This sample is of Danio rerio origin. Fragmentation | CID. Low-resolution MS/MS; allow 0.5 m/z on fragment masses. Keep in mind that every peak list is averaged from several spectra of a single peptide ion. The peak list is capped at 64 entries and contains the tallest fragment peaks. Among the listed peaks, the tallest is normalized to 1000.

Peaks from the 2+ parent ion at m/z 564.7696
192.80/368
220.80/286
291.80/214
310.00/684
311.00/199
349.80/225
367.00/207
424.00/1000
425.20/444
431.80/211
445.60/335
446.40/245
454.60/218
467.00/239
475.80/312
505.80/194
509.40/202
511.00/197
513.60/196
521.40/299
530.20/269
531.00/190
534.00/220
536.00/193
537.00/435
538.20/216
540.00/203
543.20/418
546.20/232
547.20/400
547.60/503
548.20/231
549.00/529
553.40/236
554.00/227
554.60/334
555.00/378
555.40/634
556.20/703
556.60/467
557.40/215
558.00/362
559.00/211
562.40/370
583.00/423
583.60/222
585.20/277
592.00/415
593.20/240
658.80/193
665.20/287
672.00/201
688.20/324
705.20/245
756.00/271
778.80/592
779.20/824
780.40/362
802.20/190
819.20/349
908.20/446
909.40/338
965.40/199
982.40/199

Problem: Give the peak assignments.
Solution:
y2 310.00
y3 424.00
y4 537.00
y5 665.20
y6 779.20
y7 908.20
y7²⁺ 454.60
b2 220.80
b3 349.80
b5 592.00
b6 705.20
b7 819.20
b7-NH3 802.20
a2 192.80
precursor-H2O²⁺ 555.40

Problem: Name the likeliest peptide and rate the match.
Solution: GYENQLNYK 0.99

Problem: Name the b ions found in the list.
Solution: b2, b3, b5, b6 and b7.

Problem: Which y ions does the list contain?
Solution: y2, y3, y4, y5, y6 and y7.

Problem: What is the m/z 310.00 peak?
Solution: m/z 310.00 is y2: the last 2 residues (YK), charge 1+.